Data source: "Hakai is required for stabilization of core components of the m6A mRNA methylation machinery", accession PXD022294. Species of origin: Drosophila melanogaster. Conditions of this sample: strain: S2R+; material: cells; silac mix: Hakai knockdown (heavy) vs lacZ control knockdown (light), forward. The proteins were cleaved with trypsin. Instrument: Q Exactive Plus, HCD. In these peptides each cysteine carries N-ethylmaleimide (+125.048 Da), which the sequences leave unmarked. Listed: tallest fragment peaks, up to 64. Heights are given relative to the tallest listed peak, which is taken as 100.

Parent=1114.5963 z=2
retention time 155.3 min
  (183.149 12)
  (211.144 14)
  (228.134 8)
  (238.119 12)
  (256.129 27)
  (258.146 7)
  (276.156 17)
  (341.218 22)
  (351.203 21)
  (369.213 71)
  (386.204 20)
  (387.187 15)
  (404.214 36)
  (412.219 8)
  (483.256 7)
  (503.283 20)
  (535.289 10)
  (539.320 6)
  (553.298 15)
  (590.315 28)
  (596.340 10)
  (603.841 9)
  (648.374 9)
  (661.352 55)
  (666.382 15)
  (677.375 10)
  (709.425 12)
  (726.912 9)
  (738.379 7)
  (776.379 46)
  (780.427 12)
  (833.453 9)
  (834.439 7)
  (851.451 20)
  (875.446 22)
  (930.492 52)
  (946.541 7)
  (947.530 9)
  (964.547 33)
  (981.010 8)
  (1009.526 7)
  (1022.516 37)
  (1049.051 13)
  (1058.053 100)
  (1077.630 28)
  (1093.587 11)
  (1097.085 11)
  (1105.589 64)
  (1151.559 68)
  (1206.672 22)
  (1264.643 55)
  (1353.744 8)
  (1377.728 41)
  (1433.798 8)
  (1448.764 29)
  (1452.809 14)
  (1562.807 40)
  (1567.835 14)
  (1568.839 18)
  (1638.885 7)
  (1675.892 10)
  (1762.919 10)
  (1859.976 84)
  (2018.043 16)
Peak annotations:
y2	276.156
y3	404.214
y4	503.283
y5	590.315
y6	661.352
y7	776.379
y8	875.446
y9	1022.516
y10	1151.559
y11	1264.643
y12	1377.728
y13	1448.764
y14	1562.807
y15	1675.892
y16	1762.919
y17	1859.976
y17++	930.492
y18++	981.010
y19	2018.043
y19++	1009.526
y20++	1058.053
b2	211.144
b4	369.213
b6	553.298
b7	666.382
b8	780.427
b10	964.547
b11	1077.630
b12	1206.672
b13	1353.744
b14	1452.809
b15	1567.835
b16	1638.885
y2-H2O	258.146
y3-H2O	386.204
y3-NH3	387.187
y20-H2O++	1049.051
b4-H2O	351.203
b6-H2O	535.289
b7-H2O	648.374
b9-H2O	833.453
b9-NH3	834.439
b10-H2O	946.541
a2	183.149
a4	341.218
prec-H2O++	1105.589
LN internal	228.134
PGT-H2O internal	238.119
PGT internal	256.129
PSLN internal	412.219
PSLNA internal	483.256
PSLNAL internal	596.340
b15 isotope	1568.839
Plausible peptides:
#1 IPGTPSLNALIEFVDASVQEK (prob. 0.99)
Modifications: none
Chemical formula: C100H162N24O33
Calculated monoisotopic mass: 2227.1736 Da
Precursor mass error: +2.0 ppm
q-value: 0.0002
Protein match: Small ribosomal subunit protein mS39 (Ptcd3, A1Z9A8)
Taxon: Drosophila melanogaster
Measured neutral mass: 2227.178 Da